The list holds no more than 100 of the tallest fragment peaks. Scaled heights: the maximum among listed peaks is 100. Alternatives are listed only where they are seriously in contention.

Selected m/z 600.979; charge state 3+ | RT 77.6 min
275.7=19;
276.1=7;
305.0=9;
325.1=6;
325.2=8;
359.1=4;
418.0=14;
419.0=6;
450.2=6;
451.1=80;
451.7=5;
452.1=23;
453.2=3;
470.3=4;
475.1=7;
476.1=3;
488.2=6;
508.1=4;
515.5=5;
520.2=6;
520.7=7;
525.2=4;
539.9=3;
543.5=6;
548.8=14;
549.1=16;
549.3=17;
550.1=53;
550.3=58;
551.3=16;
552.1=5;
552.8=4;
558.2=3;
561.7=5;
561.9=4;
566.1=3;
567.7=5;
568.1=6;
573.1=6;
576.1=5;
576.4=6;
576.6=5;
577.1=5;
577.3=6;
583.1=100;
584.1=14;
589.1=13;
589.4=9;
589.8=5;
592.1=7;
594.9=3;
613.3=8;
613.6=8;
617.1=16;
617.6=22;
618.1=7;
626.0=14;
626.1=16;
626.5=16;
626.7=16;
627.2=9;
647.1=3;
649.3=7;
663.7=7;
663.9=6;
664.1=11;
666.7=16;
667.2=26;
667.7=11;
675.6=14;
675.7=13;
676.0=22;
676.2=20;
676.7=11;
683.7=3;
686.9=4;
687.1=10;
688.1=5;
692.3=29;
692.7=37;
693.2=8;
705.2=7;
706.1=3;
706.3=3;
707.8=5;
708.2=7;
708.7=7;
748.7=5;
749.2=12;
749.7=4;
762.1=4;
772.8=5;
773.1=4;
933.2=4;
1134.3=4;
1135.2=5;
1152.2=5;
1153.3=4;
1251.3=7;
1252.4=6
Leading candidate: (+42.01)-MMLGTEGGEGFVVK(+304.21)
Reliability: secure, 99%
Formula: C73[13C]7H130N16[15N]2O24S2; Theoretical neutral mass: 1799.9122 Da; Bond coverage: 9 of 13; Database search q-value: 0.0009; Source protein: Heterogeneous nuclear ribonucleoprotein H (HNRNPH1, P31943); Location: 1-14; Measured neutral mass: 1799.915 Da; Order taken from the database: M1-M2, G8-F11
Annotated peaks: {"y2^2+": 275.7, "b2": 305.0, "b3": 418.0, "y1": 451.1, "b4": 475.1, "y7^2+": 520.2, "y8^2+": 549.3, "y2": 550.3, "y2 isotope": 551.3, "b5": 576.1, "y9^2+": 613.3, "b12-18^2+": 617.1, "b12^2+": 626.7, "y3": 649.3, "y10^2+": 664.1, "b13-18^2+": 666.7, "b13^2+": 676.0, "b6-18": 687.1, "b6-18 isotope": 688.1, "y11^2+": 692.7, "b6": 705.2, "b6 isotope": 706.1, "y12^2+": 749.2, "b7": 762.1, "b11": 1152.2, "b11 isotope": 1153.3, "b12": 1251.3, "b12 isotope": 1252.4}

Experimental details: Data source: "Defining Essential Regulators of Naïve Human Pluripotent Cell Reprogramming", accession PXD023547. The biological material was derived from Homo sapiens. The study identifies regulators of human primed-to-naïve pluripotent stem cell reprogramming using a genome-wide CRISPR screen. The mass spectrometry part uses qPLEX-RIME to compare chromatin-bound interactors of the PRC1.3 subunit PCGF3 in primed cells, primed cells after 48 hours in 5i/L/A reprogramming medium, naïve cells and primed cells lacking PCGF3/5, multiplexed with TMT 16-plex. Dual cross-linking (DSG, formaldehyde), feeder depletion, nuclear chromatin sonication, anti-PCGF3+5 immunoprecipitation, on-bead trypsin digestion, TMT 16-plex labelling (qPLEX-RIME), Orbitrap Fusion Lumos LC-MS/MS; processed in Proteome Discoverer. Experimental condition: material: pluripotent stem cell chromatin; extract: anti-PCGF3+5 chromatin immunoprecipitation (RIME). Digestion enzyme: trypsin. Recorded with CID fragmentation (instrument: Orbitrap Fusion Lumos). Low-resolution MS/MS; allow 0.5 m/z on fragment masses.